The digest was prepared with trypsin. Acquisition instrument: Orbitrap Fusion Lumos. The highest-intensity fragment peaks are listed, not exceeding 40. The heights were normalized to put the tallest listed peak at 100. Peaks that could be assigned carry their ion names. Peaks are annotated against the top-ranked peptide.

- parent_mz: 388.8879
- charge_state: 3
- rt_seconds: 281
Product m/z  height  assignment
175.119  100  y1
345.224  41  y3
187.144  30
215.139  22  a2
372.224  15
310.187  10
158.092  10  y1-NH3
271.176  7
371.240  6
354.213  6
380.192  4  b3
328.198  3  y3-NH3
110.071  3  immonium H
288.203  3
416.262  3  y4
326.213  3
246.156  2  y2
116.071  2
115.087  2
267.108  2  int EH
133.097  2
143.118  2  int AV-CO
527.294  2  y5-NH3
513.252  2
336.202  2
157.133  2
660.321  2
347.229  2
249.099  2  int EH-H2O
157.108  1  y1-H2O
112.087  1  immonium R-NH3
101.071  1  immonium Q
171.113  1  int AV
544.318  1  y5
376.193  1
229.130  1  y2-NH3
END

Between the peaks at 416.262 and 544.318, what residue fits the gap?
Delta = 128.056; match: glutamine (Q) (residue mass 128.059).

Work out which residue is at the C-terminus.
The residue is arginine (R).

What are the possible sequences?
LEHLQQAVAR (confident, 99%)